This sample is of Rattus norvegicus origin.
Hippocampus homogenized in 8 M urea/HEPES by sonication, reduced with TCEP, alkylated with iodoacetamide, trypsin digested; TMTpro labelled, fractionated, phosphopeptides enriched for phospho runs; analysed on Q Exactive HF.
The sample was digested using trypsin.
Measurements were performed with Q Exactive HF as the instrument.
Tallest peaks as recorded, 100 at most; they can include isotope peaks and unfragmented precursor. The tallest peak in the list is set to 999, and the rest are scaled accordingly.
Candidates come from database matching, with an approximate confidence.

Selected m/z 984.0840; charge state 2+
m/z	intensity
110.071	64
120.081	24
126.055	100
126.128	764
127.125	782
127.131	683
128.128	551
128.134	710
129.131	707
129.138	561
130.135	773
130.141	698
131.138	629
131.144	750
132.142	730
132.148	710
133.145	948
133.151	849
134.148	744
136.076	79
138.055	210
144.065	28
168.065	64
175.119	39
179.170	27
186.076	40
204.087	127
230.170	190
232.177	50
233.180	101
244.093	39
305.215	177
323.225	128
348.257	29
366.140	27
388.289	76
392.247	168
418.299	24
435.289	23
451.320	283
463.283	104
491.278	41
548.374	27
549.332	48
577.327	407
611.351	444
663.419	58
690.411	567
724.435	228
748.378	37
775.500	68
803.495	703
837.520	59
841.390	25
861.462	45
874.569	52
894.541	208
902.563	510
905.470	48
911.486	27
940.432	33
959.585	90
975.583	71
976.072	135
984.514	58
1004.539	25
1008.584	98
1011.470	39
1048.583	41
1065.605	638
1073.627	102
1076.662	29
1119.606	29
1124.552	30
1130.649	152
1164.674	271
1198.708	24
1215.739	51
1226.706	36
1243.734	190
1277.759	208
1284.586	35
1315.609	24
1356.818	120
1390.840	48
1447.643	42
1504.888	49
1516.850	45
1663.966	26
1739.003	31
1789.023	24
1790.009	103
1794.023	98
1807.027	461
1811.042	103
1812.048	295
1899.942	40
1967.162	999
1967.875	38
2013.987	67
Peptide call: [TMTpro]-SANILVGNGLIC[Carbamidomethyl]K[TMTpro] (confidence 99%)
Modifications: a TMTpro tag on the N-terminus, carbamidomethylation on C12 and a TMTpro tag on K13; Molecular formula: C74[13C]14H153N19[15N]4O24S; Explained intensity: 84%; Residues the ladder does not order: none
What each peak is:
126.128: reporter ion
127.125: reporter ion
127.131: reporter ion
128.128: reporter ion
128.134: reporter ion
129.131: reporter ion
129.138: reporter ion
130.135: reporter ion
130.141: reporter ion
131.138: reporter ion
131.144: reporter ion
132.142: reporter ion
132.148: reporter ion
133.145: reporter ion
133.151: reporter ion
134.148: reporter ion
305.215: intact tag
392.247: b1
435.289: a2
451.320: y1
463.283: b2
549.332: a3
577.327: b3
611.351: y2
690.411: b4
724.435: y3
775.500: a5
803.495: b5
837.520: y4
874.569: a6
894.541: y5
902.563: b6
959.585: b7
1008.584: y6
1048.583: y7-NH3
1065.605: y7
1073.627: b8
1130.649: b9
1164.674: y8
1215.739: a10
1226.706: b10-NH3
1243.734: b10
1277.759: y9
1356.818: b11
1390.840: y10
1504.888: y11
1516.850: b12
1967.162: parent